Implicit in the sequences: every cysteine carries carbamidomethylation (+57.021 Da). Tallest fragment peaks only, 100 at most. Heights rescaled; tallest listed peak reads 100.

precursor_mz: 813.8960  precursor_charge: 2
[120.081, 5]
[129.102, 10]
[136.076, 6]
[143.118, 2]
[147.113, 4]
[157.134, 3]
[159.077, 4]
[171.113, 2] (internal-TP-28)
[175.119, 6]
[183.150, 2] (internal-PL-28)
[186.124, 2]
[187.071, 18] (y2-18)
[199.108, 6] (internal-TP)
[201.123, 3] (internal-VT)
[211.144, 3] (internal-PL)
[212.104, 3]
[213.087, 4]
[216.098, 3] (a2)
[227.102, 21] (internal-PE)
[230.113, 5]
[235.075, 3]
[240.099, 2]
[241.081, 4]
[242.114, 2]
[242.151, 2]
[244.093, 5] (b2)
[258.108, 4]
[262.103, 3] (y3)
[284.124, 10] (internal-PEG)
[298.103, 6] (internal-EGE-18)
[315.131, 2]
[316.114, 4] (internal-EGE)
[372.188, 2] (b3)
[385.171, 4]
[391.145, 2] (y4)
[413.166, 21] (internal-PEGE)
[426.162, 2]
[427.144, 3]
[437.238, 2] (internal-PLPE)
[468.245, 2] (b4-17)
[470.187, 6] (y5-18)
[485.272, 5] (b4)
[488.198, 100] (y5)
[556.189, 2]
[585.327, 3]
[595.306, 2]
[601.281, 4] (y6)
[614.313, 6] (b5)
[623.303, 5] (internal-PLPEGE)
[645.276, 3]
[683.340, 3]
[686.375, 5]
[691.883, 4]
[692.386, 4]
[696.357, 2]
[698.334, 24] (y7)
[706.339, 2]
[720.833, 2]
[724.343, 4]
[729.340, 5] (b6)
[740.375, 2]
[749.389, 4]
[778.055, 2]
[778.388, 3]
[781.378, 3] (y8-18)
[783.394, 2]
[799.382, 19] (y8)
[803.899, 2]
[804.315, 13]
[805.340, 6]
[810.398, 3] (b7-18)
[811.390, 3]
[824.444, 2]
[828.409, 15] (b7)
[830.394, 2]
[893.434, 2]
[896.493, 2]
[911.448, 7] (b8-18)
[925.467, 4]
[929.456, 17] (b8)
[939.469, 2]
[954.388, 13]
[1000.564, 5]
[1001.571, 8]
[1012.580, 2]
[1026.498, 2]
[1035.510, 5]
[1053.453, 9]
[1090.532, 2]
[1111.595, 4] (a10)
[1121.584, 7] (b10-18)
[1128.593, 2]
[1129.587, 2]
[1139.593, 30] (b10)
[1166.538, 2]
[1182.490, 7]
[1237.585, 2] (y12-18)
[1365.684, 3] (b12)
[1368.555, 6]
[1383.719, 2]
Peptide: NEKLEDVTPLPEGEG [99%]
Mods: none
Elemental formula: C69H111N17O28
Mass error: -0.6 ppm
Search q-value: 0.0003
Order taken from the database: N1-E2, G13-G15

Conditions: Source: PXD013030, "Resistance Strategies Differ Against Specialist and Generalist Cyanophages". Conditions of this sample: organism: Synechococcus; treatment: cyanophage infection. Digestion was done with trypsin. Tandem mass spectra were obtained on Q Exactive by means of HCD fragmentation.